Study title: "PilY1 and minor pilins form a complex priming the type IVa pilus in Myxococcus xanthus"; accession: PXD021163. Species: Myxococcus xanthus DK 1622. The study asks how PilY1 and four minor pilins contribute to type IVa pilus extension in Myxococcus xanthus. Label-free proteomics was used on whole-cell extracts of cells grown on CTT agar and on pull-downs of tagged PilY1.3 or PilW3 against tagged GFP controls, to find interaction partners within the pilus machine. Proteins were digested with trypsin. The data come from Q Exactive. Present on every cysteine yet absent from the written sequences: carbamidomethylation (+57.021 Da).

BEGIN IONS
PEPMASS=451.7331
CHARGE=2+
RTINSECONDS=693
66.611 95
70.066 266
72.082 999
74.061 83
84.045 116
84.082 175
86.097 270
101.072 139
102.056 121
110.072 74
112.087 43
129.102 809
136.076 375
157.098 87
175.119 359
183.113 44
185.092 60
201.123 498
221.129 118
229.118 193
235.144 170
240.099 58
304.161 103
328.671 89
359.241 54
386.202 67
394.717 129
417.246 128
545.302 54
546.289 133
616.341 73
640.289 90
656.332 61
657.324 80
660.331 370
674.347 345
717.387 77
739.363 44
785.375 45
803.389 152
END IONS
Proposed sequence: VEQELER - firm, 99%
PTMs: none | Elemental formula: C37H63N11O15 | Theoretical neutral mass: 901.4505 Da | Precursor error: +1.3 ppm | Matched intensity: 53% | Cleavages seen: 6 of 6 | Protein: FAD-binding FR-type domain-containing protein (MXAN_5336, Q1D1I7) | Protein's organism: Myxococcus xanthus | Order not fixed by the main ion series: none
Ions assigned:
- V immonium, 72.082
- E-H2O immonium, 84.045
- L/I immonium, 86.097
- Q immonium, 101.072
- E immonium, 102.056
- R-NH3 immonium, 112.087
- y1, 175.119
- a2, 201.123
- b2, 229.118
- y2, 304.161
- y5-H2O 2+, 328.671
- y3, 417.246
- y4, 546.289
- y5-H2O, 656.332
- y5-NH3, 657.324
- y5, 674.347
- y6-H2O, 785.375
- y6, 803.389